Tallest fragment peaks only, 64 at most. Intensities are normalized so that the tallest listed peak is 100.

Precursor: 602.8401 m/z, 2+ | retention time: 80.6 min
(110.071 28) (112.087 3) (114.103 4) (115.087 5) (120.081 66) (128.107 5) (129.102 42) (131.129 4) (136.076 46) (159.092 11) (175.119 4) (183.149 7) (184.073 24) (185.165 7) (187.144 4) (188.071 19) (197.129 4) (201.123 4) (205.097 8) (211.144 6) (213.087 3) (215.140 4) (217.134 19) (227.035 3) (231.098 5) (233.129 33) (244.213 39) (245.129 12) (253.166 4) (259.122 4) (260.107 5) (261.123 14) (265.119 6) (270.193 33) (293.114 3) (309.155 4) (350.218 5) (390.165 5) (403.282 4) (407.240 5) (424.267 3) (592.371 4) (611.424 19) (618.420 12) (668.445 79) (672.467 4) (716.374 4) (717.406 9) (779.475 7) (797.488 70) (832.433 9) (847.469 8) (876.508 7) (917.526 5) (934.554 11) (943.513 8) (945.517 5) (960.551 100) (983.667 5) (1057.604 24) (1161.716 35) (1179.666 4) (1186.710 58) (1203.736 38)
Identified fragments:
m/z 611.424: y5
m/z 668.445: y6 +G
m/z 797.488: y7 +E
m/z 960.551: y8 +Y
m/z 1057.604: y9 +P
m/z 245.129: b2 +FP
m/z 779.475: y7-H2O
m/z 217.134: a2
m/z 183.149: int(PL-CO)
m/z 211.144: int(PL)
m/z 233.129: int(PY-CO)
m/z 261.123: int(PY)
m/z 265.119: int(YE-CO)
m/z 270.193: int(LR)
m/z 293.114: int(YE)
m/z 390.165: int(PYE)
m/z 424.267: int(GPLR)
m/z 112.087: immonium R-NH3
m/z 120.081: immonium F
m/z 136.076: immonium Y
What it could be:
* FPYEGPLRLL - 0.99
Calculated monoisotopic mass: 1203.6652 Da; Matched intensity: 53%; Bonds covered: 5 of 9; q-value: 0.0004; Order taken from the database: P6-L10

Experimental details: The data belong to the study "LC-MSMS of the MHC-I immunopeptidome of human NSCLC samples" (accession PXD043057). The analysed material came from Homo sapiens. Conditions of this sample: material: lung tumor tissue; clinical group: non-small cell lung carcinoma; extract: MHC class I immunoprecipitation (W6/32), eluted peptides. Protease treatment was omitted before the peptides were measured. Note that the instrument was orbitrap.